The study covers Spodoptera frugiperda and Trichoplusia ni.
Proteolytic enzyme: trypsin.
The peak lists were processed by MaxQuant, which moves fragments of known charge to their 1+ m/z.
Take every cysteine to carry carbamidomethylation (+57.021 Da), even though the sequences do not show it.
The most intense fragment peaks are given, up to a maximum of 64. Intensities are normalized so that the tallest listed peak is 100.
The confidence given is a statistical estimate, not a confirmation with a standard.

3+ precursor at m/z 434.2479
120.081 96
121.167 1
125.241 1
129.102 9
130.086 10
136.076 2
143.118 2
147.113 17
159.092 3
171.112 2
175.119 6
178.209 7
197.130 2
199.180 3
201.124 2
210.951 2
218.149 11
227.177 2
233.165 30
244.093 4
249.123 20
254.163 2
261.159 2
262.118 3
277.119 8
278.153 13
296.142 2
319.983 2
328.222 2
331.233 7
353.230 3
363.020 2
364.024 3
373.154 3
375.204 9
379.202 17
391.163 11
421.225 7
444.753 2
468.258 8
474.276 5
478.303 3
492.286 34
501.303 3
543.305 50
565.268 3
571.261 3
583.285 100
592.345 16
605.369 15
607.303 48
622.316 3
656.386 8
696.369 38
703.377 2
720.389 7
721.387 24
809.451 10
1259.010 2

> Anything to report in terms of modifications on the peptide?
No modifications to list.

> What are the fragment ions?
y1 +K = 147.113, y2 +M = 278.153, y3 +T = 379.202, y4 +L = 492.286, y5 +L = 605.369, b2 +RP = 254.163, b3 +V = 353.230, b4 +D = 468.258, b5 +D = 583.285, b6 +L = 696.369, b7 +L = 809.451, y1-H2O = 129.102, y1-NH3 = 130.086, y4-H2O = 474.276, b5-H2O = 565.268, LLT internal = 328.222

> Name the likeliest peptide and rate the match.
RPVDDLLLTMK
Estimated confidence: almost certain, 99%
Runners-up: none